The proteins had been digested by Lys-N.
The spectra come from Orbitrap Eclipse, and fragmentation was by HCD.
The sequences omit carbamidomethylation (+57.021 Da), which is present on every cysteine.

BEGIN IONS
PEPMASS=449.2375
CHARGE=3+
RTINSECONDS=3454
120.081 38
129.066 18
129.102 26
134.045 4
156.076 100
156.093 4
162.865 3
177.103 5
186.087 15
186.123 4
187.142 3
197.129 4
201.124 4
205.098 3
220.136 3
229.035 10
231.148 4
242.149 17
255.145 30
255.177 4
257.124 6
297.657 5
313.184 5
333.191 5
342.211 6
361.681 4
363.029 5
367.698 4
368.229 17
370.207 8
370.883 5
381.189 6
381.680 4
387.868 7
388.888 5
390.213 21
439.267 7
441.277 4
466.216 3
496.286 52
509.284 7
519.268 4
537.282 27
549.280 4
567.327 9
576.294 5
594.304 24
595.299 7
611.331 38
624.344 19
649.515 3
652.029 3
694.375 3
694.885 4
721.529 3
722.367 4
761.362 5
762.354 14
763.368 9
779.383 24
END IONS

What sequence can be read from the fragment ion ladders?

From precursor m/z 449.2375 and charge 3+, the neutral mass comes to 1344.691 Da.

Beginning at water plus a proton (19.018), read the y ions from the C-terminus:
y1 156.076: +137.058 = H
y2 255.145: +99.069 = V
y3 368.229: +113.084 = L/I
y4 439.267: +71.038 = A
y5 496.286: +57.019 = G
y6 567.327: +71.041 = A
y7 624.344: +57.017 = G
What remains between the final y ion and the whole peptide (MH+)? 721.35 = a stretch of undetermined residues

b series, read from the N-terminus, starting from a proton (1.007):
b2 186.123: +185.116 = a gap, perhaps G + K
b3 333.191: +147.068 = F
b4 390.213: +57.022 = G
b5 537.282: +147.069 = F
b6 594.304: +57.022 = G
b7 722.367: +128.063 = Q
b8 779.383: +57.016 = G

What the steps support is {185.116}FGFGQGAGALVH; they leave the rest open. Read L as L or I.

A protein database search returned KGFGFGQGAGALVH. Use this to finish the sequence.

KG accounts for the 185.116 gap (calc. 185.116).
Total: 1344.694 Da calculated, 1344.691 Da from the precursor.

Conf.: high
Assignments:
- y1, 156.076
- y5, 496.286
- imm. F, 120.081
- y2, 255.145
- b5, 537.282
- b6, 594.304
- b8, 779.383
- b4, 390.213
- y7, 624.344
- int. GA, 129.066
- int. GAL, 242.149
- y3, 368.229
- int. GQ, 186.087
- b8-NH3, 762.354
- y6, 567.327
- a5, 509.284
- y4, 439.267
- b8-H2O^2, 381.189
- int. QGA, 257.124
- b6^2, 297.657
- int. GF-CO, 177.103
- b8-H2O, 761.362
- b6-H2O, 576.294
- int. AGAL, 313.184
- b3, 333.191
- b7^2, 361.681
- b2, 186.123
- b5-H2O, 519.268
- b7, 722.367
- b8-NH3^2, 381.680
- y4^2, 220.136
- int. GF, 205.098